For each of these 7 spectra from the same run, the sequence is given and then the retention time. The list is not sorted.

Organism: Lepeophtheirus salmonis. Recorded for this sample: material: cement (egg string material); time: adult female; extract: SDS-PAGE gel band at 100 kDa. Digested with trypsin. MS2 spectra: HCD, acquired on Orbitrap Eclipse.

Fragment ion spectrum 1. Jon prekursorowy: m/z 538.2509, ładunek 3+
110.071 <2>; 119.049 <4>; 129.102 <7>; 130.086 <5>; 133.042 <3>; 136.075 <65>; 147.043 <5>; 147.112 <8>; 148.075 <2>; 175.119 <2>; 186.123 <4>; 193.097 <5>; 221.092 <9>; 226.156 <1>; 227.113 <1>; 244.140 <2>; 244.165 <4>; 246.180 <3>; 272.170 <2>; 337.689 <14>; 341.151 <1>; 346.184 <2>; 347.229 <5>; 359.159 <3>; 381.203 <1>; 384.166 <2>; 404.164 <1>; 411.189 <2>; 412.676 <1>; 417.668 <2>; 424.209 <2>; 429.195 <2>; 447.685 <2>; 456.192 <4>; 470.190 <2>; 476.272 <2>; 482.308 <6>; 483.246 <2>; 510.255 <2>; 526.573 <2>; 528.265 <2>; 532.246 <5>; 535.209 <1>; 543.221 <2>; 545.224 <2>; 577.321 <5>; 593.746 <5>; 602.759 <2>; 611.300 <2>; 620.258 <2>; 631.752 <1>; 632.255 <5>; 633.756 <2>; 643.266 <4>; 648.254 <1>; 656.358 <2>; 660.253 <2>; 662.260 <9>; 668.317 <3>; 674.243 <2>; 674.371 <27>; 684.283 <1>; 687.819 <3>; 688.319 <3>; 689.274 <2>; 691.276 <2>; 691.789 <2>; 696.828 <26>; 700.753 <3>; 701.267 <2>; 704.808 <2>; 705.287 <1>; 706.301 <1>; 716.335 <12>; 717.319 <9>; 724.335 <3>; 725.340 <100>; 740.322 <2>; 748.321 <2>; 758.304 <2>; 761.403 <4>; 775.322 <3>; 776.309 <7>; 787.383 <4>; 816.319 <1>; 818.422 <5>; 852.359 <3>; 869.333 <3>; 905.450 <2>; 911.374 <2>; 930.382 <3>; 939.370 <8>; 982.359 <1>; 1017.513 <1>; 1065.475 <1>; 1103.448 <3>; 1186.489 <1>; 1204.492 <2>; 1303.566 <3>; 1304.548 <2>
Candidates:
* YGGNRC(cam)SGSPTETVK (0.99)
Annotation:
* 147.112 = y1
* 246.180 = y2
* 347.229 = y3
* 476.272 = y4
* 577.321 = y5
* 674.371 = y6
* 337.689 = y6 2+
* 761.403 = y7
* 381.203 = y7 2+
* 818.422 = y8
* 905.450 = y9
* 1065.475 = y10
* 611.300 = y11 2+
* 668.317 = y12 2+
* 696.828 = y13 2+
* 725.340 = y14 2+
* 221.092 = b2
* 939.370 = b9
* 470.190 = b9 2+
* 633.756 = b12 2+
* 684.283 = b13 2+
* 129.102 = y1-H2O
* 130.086 = y1-NH3
* 656.358 = y6-H2O
* 687.819 = y13-H2O 2+
* 688.319 = y13-NH3 2+
* 716.335 = y14-H2O 2+
* 417.668 = b8-H2O 2+
* 193.097 = a2
* 911.374 = a9
* 532.246 = precursor-H2O 3+
* 429.195 = internal PTET
* 528.265 = internal PTETV
* 133.042 = imm C(cam)
* 136.075 = imm Y
Eluted at 17.4 min

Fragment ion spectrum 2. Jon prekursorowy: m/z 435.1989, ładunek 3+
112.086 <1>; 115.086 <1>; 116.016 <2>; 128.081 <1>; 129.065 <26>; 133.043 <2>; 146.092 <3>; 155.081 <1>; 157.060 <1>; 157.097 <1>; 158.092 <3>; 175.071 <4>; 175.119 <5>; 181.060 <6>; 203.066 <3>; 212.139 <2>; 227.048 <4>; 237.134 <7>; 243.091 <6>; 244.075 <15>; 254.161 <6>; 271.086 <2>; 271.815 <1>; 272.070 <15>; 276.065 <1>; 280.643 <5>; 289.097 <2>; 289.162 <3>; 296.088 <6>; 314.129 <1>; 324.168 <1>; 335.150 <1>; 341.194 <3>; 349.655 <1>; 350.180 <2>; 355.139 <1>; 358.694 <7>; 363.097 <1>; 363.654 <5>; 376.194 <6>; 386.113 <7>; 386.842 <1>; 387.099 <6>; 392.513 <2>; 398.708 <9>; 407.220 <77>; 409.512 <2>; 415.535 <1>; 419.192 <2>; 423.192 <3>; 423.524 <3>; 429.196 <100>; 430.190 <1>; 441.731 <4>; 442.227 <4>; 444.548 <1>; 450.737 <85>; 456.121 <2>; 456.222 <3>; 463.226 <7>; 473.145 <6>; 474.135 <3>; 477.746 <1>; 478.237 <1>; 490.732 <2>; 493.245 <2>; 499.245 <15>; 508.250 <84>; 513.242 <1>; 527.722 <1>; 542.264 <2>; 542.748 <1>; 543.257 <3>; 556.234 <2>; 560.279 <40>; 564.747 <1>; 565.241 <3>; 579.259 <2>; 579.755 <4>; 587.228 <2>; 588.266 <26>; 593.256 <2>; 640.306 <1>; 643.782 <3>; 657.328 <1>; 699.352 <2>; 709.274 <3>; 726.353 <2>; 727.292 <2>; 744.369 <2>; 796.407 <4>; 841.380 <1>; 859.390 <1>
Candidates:
* QC(cam)DSPRPSSGGR (0.99)
Annotation:
* 175.119 = y1
* 289.162 = y3
* 376.194 = y4
* 463.226 = y5
* 560.279 = y6
* 280.643 = y6 2+
* 358.694 = y7 2+
* 407.220 = y8 2+
* 450.737 = y9 2+
* 508.250 = y10 2+
* 588.266 = y11 2+
* 392.513 = y11 3+
* 289.097 = b2
* 565.241 = b11 2+
* 158.092 = y1-NH3
* 542.264 = y6-H2O
* 543.257 = y6-NH3
* 699.352 = y7-NH3
* 350.180 = y7-NH3 2+
* 796.407 = y8-NH3
* 398.708 = y8-NH3 2+
* 441.731 = y9-H2O 2+
* 442.227 = y9-NH3 2+
* 499.245 = y10-H2O 2+
* 579.259 = y11-H2O 2+
* 579.755 = y11-NH3 2+
* 271.086 = b2-H2O
* 272.070 = b2-NH3
* 386.113 = b3-H2O
* 387.099 = b3-NH3
* 473.145 = b4-H2O
* 363.654 = b6-H2O 2+
* 527.722 = b10-H2O 2+
* 556.234 = b11-H2O 2+
* 429.196 = precursor-H2O 3+
* 157.060 = internal SS-H2O
* 175.071 = internal SS
* 203.066 = internal DS
* 254.161 = internal PR
* 276.065 = internal C(cam)D
* 341.194 = internal SPR
* 363.097 = internal C(cam)DS
* 456.222 = internal DSPR
* 112.086 = imm R-NH3
* 133.043 = imm C(cam)
Eluted at 15.8 min

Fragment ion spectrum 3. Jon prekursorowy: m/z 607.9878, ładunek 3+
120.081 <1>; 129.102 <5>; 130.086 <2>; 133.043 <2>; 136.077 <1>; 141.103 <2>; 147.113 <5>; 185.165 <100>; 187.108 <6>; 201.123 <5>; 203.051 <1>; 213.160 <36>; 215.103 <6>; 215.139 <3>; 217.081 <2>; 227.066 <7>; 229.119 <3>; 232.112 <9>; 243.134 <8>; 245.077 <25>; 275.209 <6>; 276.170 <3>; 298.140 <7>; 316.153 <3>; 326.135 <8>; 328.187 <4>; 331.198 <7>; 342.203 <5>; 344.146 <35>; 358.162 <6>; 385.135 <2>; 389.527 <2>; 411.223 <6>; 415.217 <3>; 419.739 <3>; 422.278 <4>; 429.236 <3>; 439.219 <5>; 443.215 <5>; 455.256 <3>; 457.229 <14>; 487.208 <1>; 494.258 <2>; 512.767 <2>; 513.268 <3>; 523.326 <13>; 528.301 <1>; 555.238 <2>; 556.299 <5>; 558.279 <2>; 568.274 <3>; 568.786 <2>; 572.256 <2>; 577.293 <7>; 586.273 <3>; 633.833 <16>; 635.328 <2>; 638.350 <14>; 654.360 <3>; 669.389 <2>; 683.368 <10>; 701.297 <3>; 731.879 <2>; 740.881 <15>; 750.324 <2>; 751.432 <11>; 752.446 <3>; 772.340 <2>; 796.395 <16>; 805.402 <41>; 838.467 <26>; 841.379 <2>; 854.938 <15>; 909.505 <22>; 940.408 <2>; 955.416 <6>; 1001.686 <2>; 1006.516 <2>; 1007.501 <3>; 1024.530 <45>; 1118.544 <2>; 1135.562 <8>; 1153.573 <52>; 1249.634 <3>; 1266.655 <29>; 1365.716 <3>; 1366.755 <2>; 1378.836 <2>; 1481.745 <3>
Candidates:
* LVEDVLEDASLDTFKK (0.99)
Annotation:
* 147.113 = y1
* 275.209 = y2
* 422.278 = y3
* 523.326 = y4
* 638.350 = y5
* 751.432 = y6
* 838.467 = y7
* 419.739 = y7 2+
* 909.505 = y8
* 455.256 = y8 2+
* 1024.530 = y9
* 512.767 = y9 2+
* 1153.573 = y10
* 577.293 = y10 2+
* 1266.655 = y11
* 633.833 = y11 2+
* 1365.716 = y12
* 683.368 = y12 2+
* 740.881 = y13 2+
* 494.258 = y13 3+
* 805.402 = y14 2+
* 854.938 = y15 2+
* 213.160 = b2
* 342.203 = b3
* 457.229 = b4
* 556.299 = b5
* 669.389 = b6
* 129.102 = y1-H2O
* 130.086 = y1-NH3
* 411.223 = y7-NH3 2+
* 1006.516 = y9-H2O
* 1007.501 = y9-NH3
* 1135.562 = y10-H2O
* 1249.634 = y11-NH3
* 731.879 = y13-H2O 2+
* 796.395 = y14-H2O 2+
* 439.219 = b4-H2O
* 185.165 = a2
* 429.236 = a4
* 528.301 = a5
* 187.108 = internal DV-CO
* 201.123 = internal SL
* 215.103 = internal DV
* 215.139 = internal LE-CO
* 217.081 = internal DT
* 227.066 = internal ED-H2O
* 229.119 = internal VE
* 243.134 = internal LE
* 245.077 = internal ED
* 276.170 = internal FK
* 298.140 = internal SLD-H2O
* 316.153 = internal SLD
* 326.135 = internal VED-H2O
* 328.187 = internal DVL
* 344.146 = internal VED
* 358.162 = internal LED
* 443.215 = internal VEDV
* 120.081 = imm F
Eluted at 69.5 min

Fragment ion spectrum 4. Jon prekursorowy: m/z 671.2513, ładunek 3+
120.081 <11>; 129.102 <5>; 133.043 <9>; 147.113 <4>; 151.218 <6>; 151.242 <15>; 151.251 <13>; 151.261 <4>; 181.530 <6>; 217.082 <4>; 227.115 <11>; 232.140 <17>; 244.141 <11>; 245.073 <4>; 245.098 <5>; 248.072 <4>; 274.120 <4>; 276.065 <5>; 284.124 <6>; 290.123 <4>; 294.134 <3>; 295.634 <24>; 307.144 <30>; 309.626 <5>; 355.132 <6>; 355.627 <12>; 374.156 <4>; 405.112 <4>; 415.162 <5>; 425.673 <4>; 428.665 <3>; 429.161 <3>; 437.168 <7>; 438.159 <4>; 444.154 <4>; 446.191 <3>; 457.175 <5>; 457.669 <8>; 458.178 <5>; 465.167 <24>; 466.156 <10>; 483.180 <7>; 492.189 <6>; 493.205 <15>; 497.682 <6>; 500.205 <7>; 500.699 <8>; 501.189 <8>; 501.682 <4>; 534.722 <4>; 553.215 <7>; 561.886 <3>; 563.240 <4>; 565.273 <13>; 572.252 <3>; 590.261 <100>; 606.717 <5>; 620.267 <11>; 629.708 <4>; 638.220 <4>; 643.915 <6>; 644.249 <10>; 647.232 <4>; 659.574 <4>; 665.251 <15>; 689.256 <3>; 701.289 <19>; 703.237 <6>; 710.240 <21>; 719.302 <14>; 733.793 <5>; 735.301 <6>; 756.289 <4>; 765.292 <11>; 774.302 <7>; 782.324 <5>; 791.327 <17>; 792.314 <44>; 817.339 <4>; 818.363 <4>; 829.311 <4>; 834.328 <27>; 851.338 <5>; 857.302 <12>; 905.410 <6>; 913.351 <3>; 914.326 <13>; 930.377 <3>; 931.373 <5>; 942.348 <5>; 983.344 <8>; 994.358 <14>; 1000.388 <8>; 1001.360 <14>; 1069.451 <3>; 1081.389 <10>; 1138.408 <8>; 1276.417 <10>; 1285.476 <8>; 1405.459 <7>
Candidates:
* QGC(cam)HPM(ox)FGSC(cam)DEPGEC(cam)K (0.98)
Annotation:
* 147.113 = y1
* 307.144 = y2
* 493.205 = y4
* 590.261 = y5
* 295.634 = y5 2+
* 719.302 = y6
* 834.328 = y7
* 994.358 = y8
* 497.682 = y8 2+
* 1081.389 = y9
* 1138.408 = y10
* 1285.476 = y11
* 765.292 = y13 2+
* 942.348 = y16 2+
* 483.180 = b4
* 931.373 = b8
* 647.232 = b11 2+
* 129.102 = y1-H2O
* 572.252 = y5-H2O
* 701.289 = y6-H2O
* 756.289 = y13-H2O 2+
* 465.167 = b4-H2O
* 466.156 = b4-NH3
* 710.240 = b6-NH3
* 355.132 = b6-H2O 2+
* 355.627 = b6-NH3 2+
* 857.302 = b7-NH3
* 428.665 = b7-H2O 2+
* 429.161 = b7-NH3 2+
* 913.351 = b8-H2O
* 914.326 = b8-NH3
* 457.175 = b8-H2O 2+
* 457.669 = b8-NH3 2+
* 1000.388 = b9-H2O
* 1001.360 = b9-NH3
* 500.699 = b9-H2O 2+
* 501.189 = b9-NH3 2+
* 1276.417 = b11-NH3
* 638.220 = b11-H2O 2+
* 1405.459 = b12-NH3
* 703.237 = b12-NH3 2+
* 665.251 = precursor-H2O 3+
* 245.098 = internal PM(ox)
* 248.072 = internal SC(cam)
* 276.065 = internal C(cam)D
* 284.124 = internal EPG
* 444.154 = internal PGEC(cam)
* 120.081 = imm F
* 133.043 = imm C(cam)
Eluted at 22.0 min

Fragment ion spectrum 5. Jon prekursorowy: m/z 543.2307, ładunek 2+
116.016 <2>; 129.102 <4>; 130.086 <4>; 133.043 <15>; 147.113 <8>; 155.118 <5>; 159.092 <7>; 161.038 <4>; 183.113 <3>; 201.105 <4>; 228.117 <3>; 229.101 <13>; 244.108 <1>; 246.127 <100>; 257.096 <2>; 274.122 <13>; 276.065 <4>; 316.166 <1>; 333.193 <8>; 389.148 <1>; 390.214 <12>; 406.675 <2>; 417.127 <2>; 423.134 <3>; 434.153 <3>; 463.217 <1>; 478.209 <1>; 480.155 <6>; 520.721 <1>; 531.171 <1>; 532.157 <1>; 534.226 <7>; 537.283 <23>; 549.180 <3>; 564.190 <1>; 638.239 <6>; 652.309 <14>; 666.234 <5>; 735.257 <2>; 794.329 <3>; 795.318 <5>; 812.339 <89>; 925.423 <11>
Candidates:
* C(cam)IC(cam)DFGWK (0.99)
Annotation:
* 147.113 = y1
* 333.193 = y2
* 390.214 = y3
* 537.283 = y4
* 652.309 = y5
* 812.339 = y6
* 406.675 = y6 2+
* 925.423 = y7
* 463.217 = y7 2+
* 274.122 = b2
* 434.153 = b3
* 549.180 = b4
* 129.102 = y1-H2O
* 130.086 = y1-NH3
* 316.166 = y2-NH3
* 794.329 = y6-H2O
* 795.318 = y6-NH3
* 531.171 = b4-H2O
* 735.257 = b6-H2O
* 133.043 = a1
* 246.127 = a2
* 534.226 = precursor-H2O 2+
* 244.108 = internal GW
* 276.065 = internal C(cam)D
* 389.148 = internal IC(cam)D
* 423.134 = internal C(cam)DF
* 480.155 = internal C(cam)DFG
* 159.092 = imm W
Eluted at 54.3 min

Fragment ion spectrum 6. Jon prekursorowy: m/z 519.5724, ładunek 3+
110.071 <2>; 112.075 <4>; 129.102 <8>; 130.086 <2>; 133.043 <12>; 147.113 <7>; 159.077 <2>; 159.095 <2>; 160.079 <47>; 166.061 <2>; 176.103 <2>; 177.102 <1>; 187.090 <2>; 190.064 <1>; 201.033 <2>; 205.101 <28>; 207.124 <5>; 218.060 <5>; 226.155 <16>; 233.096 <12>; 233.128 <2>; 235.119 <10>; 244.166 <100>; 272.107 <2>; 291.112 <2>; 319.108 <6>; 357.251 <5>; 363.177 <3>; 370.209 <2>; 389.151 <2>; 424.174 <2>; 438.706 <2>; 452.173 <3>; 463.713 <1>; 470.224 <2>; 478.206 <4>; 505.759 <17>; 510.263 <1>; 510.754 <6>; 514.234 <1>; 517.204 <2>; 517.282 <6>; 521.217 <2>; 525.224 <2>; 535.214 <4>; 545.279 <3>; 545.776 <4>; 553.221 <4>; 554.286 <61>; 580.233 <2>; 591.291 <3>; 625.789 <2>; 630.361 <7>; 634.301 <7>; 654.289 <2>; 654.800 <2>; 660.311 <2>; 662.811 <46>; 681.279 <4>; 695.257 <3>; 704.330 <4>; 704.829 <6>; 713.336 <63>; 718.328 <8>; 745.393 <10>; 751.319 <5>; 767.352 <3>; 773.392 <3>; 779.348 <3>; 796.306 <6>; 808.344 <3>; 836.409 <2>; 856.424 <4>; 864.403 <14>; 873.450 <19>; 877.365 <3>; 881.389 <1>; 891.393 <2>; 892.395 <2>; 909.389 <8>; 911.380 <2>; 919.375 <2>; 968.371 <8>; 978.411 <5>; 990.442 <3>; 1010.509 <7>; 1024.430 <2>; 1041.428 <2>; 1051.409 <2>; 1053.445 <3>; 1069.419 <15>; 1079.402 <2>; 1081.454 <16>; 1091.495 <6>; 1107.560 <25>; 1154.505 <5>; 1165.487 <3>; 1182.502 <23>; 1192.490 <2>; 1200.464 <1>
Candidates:
* MTGC(cam)PHQDIC(cam)IPK (0.99)
Annotation:
* 147.113 = y1
* 244.166 = y2
* 357.251 = y3
* 517.282 = y4
* 630.361 = y5
* 745.393 = y6
* 873.450 = y7
* 1010.509 = y8
* 505.759 = y8 2+
* 1107.560 = y9
* 554.286 = y9 2+
* 634.301 = y10 2+
* 662.811 = y11 2+
* 713.336 = y12 2+
* 233.096 = b2
* 1200.464 = b10
* 129.102 = y1-H2O
* 130.086 = y1-NH3
* 226.155 = y2-H2O
* 856.424 = y7-NH3
* 545.279 = y9-H2O 2+
* 545.776 = y9-NH3 2+
* 625.789 = y10-NH3 2+
* 704.330 = y12-H2O 2+
* 272.107 = b3-H2O
* 205.101 = a2
* 159.077 = internal TG
* 190.064 = internal GC(cam)-CO
* 207.124 = internal PH-CO
* 218.060 = internal GC(cam)
* 235.119 = internal PH
* 319.108 = internal TGC(cam)
* 363.177 = internal PHQ
* 389.151 = internal DIC(cam)
* 452.173 = internal GC(cam)PH
* 478.206 = internal PHQD
* 591.291 = internal PHQDI
* 751.319 = internal PHQDIC(cam)
* 110.071 = imm H
* 133.043 = imm C(cam)
* 704.829 = y12-H2O 2+ iso1
Eluted at 27.4 min

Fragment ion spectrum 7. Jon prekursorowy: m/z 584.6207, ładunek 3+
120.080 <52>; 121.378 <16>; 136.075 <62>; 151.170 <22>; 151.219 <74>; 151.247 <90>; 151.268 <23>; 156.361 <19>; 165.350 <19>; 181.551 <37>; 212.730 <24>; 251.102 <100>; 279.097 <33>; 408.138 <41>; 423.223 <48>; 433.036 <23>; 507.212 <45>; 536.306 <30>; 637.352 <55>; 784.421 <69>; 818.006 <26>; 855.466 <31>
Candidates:
* DYEVINYAFTLFEK (0.99)
Annotation:
* 423.223 = y3
* 536.306 = y4
* 637.352 = y5
* 784.421 = y6
* 855.466 = y7
* 279.097 = b2
* 408.138 = b3
* 507.212 = b4
* 251.102 = a2
* 120.080 = imm F
* 136.075 = imm Y
Eluted at 93.5 min